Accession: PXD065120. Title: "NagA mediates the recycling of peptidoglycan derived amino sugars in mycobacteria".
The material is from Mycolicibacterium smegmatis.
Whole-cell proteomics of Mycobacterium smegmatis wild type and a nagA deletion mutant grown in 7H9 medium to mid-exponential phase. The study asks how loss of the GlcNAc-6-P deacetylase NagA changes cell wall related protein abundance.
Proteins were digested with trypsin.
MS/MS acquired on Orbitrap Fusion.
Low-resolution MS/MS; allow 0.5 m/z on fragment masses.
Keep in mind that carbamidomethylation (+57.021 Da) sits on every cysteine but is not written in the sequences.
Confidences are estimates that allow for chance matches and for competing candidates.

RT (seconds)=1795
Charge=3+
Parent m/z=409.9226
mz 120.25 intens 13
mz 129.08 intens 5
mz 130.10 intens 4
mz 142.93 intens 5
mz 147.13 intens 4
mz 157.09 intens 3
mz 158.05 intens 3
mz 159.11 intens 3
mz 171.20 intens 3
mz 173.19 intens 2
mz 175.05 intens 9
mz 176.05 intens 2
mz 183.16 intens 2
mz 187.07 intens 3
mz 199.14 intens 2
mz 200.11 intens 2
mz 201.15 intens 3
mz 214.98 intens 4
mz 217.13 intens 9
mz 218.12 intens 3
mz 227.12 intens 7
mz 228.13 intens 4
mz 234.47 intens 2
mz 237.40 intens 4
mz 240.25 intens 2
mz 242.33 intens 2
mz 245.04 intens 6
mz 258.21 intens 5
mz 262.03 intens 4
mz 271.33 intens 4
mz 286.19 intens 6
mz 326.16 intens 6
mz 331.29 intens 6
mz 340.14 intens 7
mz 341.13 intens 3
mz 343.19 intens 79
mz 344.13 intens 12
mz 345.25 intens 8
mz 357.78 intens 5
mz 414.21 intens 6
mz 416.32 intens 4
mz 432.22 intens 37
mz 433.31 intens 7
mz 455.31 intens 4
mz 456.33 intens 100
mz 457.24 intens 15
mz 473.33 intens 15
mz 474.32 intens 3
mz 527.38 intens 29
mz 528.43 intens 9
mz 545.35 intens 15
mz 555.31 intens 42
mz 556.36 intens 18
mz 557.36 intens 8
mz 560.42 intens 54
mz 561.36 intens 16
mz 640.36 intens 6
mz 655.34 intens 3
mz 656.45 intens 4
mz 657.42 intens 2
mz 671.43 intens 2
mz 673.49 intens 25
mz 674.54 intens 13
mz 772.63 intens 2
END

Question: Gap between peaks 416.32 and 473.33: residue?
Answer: Measured gap 57.01 versus residue mass 57.02: a match to glycine (G).

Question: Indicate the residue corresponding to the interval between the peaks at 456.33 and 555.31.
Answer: The gap amounts to 98.98; the matching residue is valine (V) at residue mass 99.07.

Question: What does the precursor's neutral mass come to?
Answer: The calculation (m/z − 1.00728) × 3 returns 1226.746 Da.

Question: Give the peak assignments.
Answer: y1 (147.13); y3 (416.32); y4 (473.33); y5 (560.42); y6 (673.49); y7 (772.63); b3 (343.19); b4 (456.33); b5 (555.31); y2-NH3 (286.19); y10-H2O 2+ or a5 (527.38); b4 isotope (457.24); y4 isotope (474.32); b5 isotope (556.36); y5 isotope (561.36); y6 isotope (674.54)

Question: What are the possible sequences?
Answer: {"RADIVLSGLRK": "99%"}

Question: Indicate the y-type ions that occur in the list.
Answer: y1, y3, y4, y5, y6 and y7.

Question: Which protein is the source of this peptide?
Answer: FHA domain containing protein (MSMEI_1595, I7FGU0), residues 43 to 53.

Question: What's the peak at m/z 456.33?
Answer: The peak at m/z 456.33 comes from b4, that is, the first 4 residues (RADI), charge 1+.

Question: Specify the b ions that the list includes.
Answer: b3, b4 and b5.